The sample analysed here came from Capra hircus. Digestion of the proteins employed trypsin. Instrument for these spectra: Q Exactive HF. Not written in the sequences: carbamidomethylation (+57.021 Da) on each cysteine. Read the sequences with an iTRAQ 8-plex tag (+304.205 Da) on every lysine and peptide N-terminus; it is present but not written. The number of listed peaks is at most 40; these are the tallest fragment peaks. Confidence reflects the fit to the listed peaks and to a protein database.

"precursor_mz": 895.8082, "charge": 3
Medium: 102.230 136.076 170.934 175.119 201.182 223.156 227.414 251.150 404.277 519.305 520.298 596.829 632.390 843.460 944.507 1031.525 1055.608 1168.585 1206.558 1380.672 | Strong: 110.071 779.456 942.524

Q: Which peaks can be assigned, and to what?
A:
175.119,y1
843.460,y7
944.507,y8
1031.525,y9
1168.585,y10
1380.672,y12
404.277,b1
519.305,b2
632.390,b3
779.456,b4
942.524,b5
1055.608,b6
596.829,b7++
223.156,int. LH-CO
251.150,int. LH
110.071,Imm-H
136.076,Imm-Y

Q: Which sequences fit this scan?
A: VDLFYLHLPDHSTPVEETLR, probability 99%

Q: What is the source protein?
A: NADP-dependent oxidoreductase domain-containing protein (LOC106503221, A0A452FEU7), residues 139 to 158.

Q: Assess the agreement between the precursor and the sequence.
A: The error is -3.3 ppm, given a calculated m/z of 895.8112.